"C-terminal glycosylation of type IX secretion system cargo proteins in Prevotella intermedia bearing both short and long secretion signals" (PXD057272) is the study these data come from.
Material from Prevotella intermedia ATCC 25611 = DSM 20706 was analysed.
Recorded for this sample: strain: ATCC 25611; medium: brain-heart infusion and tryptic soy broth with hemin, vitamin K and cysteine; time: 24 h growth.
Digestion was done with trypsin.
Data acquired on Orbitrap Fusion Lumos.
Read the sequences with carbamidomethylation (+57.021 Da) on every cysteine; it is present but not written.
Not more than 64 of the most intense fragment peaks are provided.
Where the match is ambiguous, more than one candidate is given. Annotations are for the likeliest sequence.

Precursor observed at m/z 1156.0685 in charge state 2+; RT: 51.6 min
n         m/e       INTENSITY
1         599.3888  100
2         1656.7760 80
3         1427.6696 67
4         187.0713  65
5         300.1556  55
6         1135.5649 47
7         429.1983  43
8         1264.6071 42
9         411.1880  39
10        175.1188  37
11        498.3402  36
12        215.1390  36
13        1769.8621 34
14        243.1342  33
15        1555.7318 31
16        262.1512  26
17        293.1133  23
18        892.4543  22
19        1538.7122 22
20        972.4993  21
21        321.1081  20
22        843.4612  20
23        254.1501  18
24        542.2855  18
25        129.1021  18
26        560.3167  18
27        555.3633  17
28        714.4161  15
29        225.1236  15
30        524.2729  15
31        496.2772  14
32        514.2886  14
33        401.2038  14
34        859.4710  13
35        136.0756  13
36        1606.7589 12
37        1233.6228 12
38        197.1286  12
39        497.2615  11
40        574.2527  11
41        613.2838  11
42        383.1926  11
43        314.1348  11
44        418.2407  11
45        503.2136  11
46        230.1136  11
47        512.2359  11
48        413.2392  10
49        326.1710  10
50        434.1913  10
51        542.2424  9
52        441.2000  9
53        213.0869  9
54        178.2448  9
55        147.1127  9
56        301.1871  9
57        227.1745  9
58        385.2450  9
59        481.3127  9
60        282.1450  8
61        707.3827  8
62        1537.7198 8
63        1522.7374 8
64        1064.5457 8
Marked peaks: Y immonium (136.0756), y1 (175.1188), int(GE) (187.0713), a2 (215.1390), b2-18 (225.1236), int(IL) (227.1745), int(TQ) (230.1136), b2 (243.1342), b3-18 (282.1450), int(YE) (293.1133), b3 (300.1556), int(DTP) (314.1348), a4 (401.2038), b4-18 (411.1880), int(LGEI) (413.2392), b4 (429.1983), y4-17 (481.3127), y4 (498.3402), a5 (514.2886), b5-18 (524.2729), b5 (542.2855), y5 (599.3888), y6 (714.4161), y7 (843.4612), y8 (972.4993), y9 (1135.5649), y10 (1264.6071), y11 (1427.6696), y12-18 (1537.7198), y12-17 (1538.7122), y12 (1555.7318), y13 (1656.7760), y14 (1769.8621)
ID: ELGEILTQYEYEEDTPIIR
Probability correct: 99%
Also possible: nothing close
Chemical formula: C103H159N23O37
Calculated monoisotopic mass: 2310.1267 Da
Explained intensity: 72%
Protein: Elongation factor Tu (tuf, A0A2A6EK37)
Taxon: Prevotella intermedia
Peptide ends: one end was not made by the enzyme